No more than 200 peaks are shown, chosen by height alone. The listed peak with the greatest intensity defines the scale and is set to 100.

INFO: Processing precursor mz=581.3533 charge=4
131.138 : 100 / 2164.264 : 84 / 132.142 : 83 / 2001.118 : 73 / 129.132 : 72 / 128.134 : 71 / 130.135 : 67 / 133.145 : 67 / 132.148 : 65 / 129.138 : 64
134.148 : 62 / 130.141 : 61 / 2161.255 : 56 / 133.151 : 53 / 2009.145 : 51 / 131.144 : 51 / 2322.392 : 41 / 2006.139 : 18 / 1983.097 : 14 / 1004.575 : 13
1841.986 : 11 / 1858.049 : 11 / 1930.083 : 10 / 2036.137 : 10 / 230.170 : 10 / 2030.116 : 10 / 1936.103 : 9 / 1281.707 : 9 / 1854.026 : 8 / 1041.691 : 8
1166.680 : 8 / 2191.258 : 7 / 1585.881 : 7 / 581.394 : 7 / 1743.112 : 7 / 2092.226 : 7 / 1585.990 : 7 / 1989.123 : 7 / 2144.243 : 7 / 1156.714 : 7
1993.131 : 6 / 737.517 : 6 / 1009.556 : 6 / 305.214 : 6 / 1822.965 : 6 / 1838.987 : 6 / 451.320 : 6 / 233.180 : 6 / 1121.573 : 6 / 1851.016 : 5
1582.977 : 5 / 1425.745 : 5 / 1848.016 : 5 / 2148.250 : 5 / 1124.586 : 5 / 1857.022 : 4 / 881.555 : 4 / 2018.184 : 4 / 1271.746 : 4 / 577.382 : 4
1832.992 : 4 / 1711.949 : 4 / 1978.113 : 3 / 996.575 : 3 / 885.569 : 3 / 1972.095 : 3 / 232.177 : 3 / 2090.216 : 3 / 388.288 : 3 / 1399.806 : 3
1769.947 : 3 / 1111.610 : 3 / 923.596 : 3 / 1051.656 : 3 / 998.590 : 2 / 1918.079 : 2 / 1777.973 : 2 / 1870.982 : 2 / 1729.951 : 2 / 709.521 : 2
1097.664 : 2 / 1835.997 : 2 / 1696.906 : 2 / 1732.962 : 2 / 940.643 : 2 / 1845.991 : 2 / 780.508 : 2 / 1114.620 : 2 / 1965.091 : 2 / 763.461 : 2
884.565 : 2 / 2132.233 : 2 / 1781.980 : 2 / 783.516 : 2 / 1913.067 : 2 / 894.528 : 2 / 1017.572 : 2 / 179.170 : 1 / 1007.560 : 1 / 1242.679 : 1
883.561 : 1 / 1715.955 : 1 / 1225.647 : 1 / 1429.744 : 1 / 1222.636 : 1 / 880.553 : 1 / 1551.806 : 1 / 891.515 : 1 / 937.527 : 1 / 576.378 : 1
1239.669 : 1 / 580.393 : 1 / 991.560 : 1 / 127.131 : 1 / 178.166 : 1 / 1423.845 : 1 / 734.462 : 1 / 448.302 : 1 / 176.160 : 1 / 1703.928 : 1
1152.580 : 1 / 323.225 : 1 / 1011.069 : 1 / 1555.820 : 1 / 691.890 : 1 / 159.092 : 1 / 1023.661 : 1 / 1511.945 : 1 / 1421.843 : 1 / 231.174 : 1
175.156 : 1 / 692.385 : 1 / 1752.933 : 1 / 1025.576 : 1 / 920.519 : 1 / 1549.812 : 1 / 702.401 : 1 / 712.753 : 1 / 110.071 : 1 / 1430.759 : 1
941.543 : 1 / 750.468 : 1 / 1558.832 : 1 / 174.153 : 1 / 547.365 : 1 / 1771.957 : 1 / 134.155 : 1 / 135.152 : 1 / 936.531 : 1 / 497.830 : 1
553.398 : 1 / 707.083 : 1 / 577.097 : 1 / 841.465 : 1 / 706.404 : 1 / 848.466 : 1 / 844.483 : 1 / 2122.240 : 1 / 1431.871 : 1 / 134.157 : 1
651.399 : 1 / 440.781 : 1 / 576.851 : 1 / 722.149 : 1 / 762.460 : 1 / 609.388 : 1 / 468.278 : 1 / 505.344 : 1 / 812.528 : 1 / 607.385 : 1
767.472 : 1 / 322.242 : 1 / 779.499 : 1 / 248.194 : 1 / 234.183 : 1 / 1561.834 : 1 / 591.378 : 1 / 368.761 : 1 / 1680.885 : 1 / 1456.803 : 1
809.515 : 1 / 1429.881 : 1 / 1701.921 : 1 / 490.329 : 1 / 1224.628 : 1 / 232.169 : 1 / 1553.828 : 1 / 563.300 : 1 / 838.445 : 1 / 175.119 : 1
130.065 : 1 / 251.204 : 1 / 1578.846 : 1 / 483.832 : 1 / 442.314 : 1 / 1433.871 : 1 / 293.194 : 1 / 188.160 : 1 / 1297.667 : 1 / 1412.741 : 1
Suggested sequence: (tmtpro)-K(tmtpro)WQDDTGK(tmtpro)K(tmtpro) [0.90]
Molecular formula: C80[13C]28H176N18[15N]8O28 | Precursor mass error: -0.4 ppm | Intensity explained: 59% | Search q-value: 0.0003 | Observed mass: 2321.384 Da | Residues the ladder does not order: none
Peaks accounted for: reporter ion (127.13), reporter ion (128.13), reporter ion (129.13), reporter ion (129.14), reporter ion (130.14), reporter ion (130.14), reporter ion (131.14), reporter ion (131.14), reporter ion (132.14), reporter ion (132.15), reporter ion (133.15), reporter ion (133.15), reporter ion (134.15), reporter ion (134.16), reporter ion (134.16), reporter ion (135.15), imm(W) (159.09), cleaved tag (305.21), y2++ (442.31), y1 (451.32), p-H2O++++ (576.85), p-NH3++++ (577.10), a1 (709.52), b1 (737.52), b2 (923.60), y3 (940.64), a3 (1023.66), y4 (1041.69), b3 (1051.66), y5 (1156.71), b4 (1166.68), y6 (1271.75), b5 (1281.71), y7 (1399.81), y8 (1585.88), p (2322.39)

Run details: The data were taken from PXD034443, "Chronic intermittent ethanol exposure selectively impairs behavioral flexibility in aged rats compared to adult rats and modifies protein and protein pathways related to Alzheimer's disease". Organism: Rattus norvegicus. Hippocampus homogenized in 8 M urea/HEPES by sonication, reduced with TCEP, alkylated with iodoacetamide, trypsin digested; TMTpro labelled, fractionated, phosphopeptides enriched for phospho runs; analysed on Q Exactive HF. Experimental condition: material: hippocampus; time: aged (70 weeks old at start); tmt mix: ethanol gavage and water gavage rats; fraction: 15. Enzyme used for proteolysis: trypsin. Mass spectrometer: Q Exactive HF.